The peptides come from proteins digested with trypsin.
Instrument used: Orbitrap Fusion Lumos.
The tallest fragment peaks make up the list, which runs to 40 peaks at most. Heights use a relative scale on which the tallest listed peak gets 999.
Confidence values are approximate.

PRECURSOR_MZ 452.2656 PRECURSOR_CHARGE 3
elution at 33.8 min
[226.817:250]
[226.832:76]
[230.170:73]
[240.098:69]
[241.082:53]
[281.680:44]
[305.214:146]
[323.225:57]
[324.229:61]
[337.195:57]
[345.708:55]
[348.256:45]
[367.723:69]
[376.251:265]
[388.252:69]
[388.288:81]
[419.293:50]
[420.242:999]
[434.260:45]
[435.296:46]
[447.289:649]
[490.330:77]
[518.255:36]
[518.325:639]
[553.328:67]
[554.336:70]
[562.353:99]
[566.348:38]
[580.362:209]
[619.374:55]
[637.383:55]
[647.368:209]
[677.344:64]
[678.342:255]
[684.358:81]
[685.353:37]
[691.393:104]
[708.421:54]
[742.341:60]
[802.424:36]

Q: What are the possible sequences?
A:
1. [+304.2071]-AAAEQEK[+304.2071] - 0.95

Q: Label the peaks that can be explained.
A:
* 580.362 = y2+
* 708.421 = y3+
* 376.251 = b1+
* 447.289 = b2+
* 518.325 = b3+
* 647.368 = b4+
* 562.353 = y2-H2O+
* 281.680 = y2-H2O++
* 691.393 = y3-NH3+
* 345.708 = y3-H2O++
* 348.256 = a1+
* 419.293 = a2+
* 490.330 = a3+
* 619.374 = a4+
* 305.214 = intact tag

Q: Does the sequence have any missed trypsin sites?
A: Missed cleavages: none.

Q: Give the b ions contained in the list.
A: b1, b2, b3 and b4.

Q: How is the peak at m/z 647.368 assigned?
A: m/z 647.368 is due to b4+, that is, the first 4 residues (AAAE), charge 1+.